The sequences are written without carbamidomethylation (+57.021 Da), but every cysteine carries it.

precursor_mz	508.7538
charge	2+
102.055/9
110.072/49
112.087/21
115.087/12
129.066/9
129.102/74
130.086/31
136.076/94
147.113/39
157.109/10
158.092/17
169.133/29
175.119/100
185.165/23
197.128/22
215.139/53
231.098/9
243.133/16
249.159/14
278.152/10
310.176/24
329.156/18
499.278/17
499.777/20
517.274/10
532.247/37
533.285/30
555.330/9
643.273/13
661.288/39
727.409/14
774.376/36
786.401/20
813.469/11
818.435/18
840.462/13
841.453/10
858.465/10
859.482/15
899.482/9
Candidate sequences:
  ELLENNER	0.99
Modifications: none; Calculated monoisotopic mass: 1015.4934 Da; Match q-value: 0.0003; Neutral mass: 1015.493 Da
What each peak is: 102.055 (a1) | 112.087 (immonium R-17) | 157.109 (y1-18) | 158.092 (y1-17) | 175.119 (y1) | 215.139 (a2) | 243.133 (b2) | 532.247 (y4) | 643.273 (y5-18) | 661.288 (y5) | 774.376 (y6)

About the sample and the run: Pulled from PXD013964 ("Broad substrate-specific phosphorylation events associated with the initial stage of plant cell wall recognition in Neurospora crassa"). Organism(s): Neurospora crassa. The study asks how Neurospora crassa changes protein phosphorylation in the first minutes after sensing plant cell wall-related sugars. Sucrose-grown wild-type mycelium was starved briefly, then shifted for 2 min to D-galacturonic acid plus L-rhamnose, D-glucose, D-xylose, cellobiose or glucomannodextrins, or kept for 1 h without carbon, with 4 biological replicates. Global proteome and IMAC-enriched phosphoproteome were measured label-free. Sample conditions: strain: FGSC 2489; genotype: wild type; medium: Vogel's salts, pre-grown on 2% sucrose; treatment: glucomannodextrins; dose: 2 mM; time: 2 minute. enzyme=trypsin. The instrument in this experiment was Q Exactive.